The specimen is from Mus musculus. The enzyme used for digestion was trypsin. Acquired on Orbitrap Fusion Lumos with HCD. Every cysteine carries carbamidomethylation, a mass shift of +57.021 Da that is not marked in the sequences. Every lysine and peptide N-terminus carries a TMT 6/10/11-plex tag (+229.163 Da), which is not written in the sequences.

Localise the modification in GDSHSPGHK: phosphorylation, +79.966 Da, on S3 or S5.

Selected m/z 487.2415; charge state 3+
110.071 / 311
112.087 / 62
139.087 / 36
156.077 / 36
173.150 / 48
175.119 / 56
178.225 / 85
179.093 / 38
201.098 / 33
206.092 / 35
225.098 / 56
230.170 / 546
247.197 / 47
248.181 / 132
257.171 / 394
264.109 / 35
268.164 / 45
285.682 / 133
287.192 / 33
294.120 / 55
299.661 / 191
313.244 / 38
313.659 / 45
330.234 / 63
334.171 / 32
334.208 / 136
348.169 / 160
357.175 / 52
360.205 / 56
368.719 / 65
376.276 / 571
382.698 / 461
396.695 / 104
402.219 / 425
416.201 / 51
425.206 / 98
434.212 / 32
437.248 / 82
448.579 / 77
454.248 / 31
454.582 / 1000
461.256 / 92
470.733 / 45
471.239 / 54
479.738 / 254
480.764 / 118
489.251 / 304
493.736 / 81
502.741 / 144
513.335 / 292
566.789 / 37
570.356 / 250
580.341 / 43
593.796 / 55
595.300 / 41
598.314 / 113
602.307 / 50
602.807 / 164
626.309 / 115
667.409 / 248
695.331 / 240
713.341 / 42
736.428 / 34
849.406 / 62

Checked against b4^2 at 313.659, b3 at 489.251 and b4 at 626.309: S5 fits, no fit for S3. site: S5 | peptide: GDSHS[Phospho]PGHK.

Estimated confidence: secure, 99%
What each peak is: 110.071 = imm. H, 225.098 = int SH, 230.170 = whole tag, 257.171 = y2^2, 285.682 = y3^2, 287.192 = b1, 313.659 = b4^2, 334.208 = y4^2, 348.169 = b5-H3PO4^2, 368.719 = y5-H3PO4^2, 376.276 = y1, 396.695 = b6-H3PO4^2, 402.219 = b2, 425.206 = b7-H3PO4^2, 437.248 = y6-H3PO4^2, 454.582 = precursor-H3PO4^3, 461.256 = a3, 471.239 = b3-H2O, 480.764 = y7-H3PO4^2, 489.251 = b3, 493.736 = b8-H3PO4^2, 513.335 = y2, 570.356 = y3, 598.314 = a4, 626.309 = b4, 667.409 = y4, 695.331 = b5-H3PO4, 736.428 = y5-H3PO4, 849.406 = b7-H3PO4